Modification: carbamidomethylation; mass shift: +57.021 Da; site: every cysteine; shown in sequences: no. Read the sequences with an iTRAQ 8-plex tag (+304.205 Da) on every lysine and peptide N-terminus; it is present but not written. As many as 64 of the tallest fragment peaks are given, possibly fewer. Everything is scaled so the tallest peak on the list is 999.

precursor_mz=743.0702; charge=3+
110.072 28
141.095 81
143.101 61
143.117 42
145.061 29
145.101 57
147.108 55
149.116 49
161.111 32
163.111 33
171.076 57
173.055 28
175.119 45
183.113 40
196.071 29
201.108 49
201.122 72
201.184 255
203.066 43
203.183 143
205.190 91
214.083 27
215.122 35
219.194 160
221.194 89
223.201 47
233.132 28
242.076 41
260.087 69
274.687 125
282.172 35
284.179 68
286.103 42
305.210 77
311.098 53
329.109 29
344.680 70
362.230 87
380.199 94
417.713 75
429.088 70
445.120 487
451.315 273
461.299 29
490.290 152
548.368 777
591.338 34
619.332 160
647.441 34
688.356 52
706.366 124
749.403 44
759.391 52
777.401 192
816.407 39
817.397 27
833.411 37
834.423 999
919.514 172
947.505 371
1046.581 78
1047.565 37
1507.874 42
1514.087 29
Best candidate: GQESAGIVTSDGSSVPK
P(correct): 99%
Alternatives: none in contention
Explained intensity: 60% | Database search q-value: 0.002 | Neutral mass: 2226.189 Da
Peaks accounted for: int(GS) 145.061; int(DG) 173.055; int(VT-H2O) 183.113; int(VT) 201.122; int(SD) 203.066; int(SDG-H2O) 242.076; int(SDG) 260.087; y2 2+ 274.687; tag ion 305.210; b1 362.230; y1 451.315; b2 490.290; y2 548.368; b3 619.332; y3 647.441; b4-H2O 688.356; b4 706.366; a5 749.403; b5-H2O 759.391; b5 777.401; b6-H2O 816.407; b6-NH3 817.397; b6 834.423; a7 919.514; b7 947.505; b8 1046.581

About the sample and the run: The sample is from Rattus rattus. Recorded for this sample: material: INS-1E insulinoma cells; strain: INS-1E. The peptides result from digestion with trypsin. Instrument: LTQ Orbitrap Velos, HCD.